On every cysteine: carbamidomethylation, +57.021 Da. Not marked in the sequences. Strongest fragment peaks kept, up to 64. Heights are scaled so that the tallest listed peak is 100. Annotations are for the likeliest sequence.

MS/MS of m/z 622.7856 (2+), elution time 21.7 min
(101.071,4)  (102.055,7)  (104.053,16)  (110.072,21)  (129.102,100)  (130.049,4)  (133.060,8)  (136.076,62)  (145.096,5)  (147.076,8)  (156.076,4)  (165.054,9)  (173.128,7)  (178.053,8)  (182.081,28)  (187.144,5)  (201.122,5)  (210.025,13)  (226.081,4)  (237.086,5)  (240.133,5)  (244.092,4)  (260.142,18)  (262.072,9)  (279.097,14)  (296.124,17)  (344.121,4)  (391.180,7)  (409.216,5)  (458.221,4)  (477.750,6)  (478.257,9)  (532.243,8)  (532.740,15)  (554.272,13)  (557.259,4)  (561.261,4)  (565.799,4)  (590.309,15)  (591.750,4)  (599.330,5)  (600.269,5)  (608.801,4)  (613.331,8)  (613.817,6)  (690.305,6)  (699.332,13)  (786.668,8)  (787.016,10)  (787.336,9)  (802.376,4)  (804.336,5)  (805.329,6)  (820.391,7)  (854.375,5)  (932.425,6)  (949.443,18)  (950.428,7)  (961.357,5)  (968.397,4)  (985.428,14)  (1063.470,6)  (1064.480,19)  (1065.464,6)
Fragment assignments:
- y1, 182.081
- y2, 296.124
- y7, 854.375
- y8, 985.428
- y9++, 557.259
- b2, 260.142
- b3, 391.180
- b7, 820.391
- b8, 949.443
- b9, 1063.470
- b9++, 532.243
- y2-NH3, 279.097
- y8-NH3, 968.397
- b7-H2O, 802.376
- b8-NH3, 932.425
- imm. E, 102.055
- imm. M, 104.053
- imm. Y, 136.076
Interpretation: MKMKETAENY (prob. 99%)
Mods: none | Chemical formula: C52H85N13O18S2 | Error: -0.8 ppm | Explained intensity: 36% | Bond coverage: 6 of 9 | From protein: Stress-70 protein, mitochondrial (HSPA9, P38646) | Neutral mass: 1243.557 Da

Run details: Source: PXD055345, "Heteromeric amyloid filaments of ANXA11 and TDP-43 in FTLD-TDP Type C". The sample derives from Homo sapiens. Recorded for this sample: material: prefrontal cortex, sarkosyl-insoluble filament extract; clinical group: FTLD-TDP type C; extract: sarkosyl-insoluble, chymotrypsin digest; fraction: 1. Enzyme used for proteolysis: chymotrypsin. The mass spectrometer used was Q Exactive Plus, with HCD as the fragmentation method.